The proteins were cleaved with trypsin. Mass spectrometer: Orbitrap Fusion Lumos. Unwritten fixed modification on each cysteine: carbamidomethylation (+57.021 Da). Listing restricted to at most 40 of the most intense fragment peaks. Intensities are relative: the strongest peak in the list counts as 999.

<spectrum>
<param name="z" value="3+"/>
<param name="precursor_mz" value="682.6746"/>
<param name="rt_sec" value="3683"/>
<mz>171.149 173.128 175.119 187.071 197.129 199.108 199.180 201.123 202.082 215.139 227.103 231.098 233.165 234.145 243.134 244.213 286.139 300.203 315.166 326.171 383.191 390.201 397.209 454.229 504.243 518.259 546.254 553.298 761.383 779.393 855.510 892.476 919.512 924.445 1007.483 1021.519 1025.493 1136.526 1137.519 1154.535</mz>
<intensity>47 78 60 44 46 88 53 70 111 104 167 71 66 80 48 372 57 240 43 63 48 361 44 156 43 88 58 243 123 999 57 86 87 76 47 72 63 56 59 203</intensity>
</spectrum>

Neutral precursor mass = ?
2045.002 Da, calculated as (m/z − 1.00728) × 3.

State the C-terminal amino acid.
It is lysine (K).

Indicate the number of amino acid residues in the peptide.
The peptide is 17 residues long.

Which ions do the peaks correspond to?
* 234.15 = y_2
* 397.21 = y_3
* 199.11 = y_3^2
* 454.23 = y_4
* 553.30 = y_5
* 779.39 = y_7
* 390.20 = y_7^2
* 892.48 = y_8
* 1021.52 = y_9
* 761.38 = b_6
* 924.45 = b_7
* 1025.49 = b_8
* 1154.54 = b_9
* 315.17 = b_5-H2O^2
* 1007.48 = b_8-H2O
* 504.24 = b_8-H2O^2
* 1136.53 = b_9-H2O
* 1137.52 = b_9-NH3
* 215.14 = EI-CO internal
* 227.10 = PE internal
* 231.10 = TE internal
* 243.13 = EI internal
* 286.14 = EVG internal
* 326.17 = PEV internal
* 383.19 = PEVG internal
* 546.25 = PEVGY internal

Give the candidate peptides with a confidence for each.
IKEFENYTEIPEVGYSK
Posterior probability: 99%
Alternative assignments: none close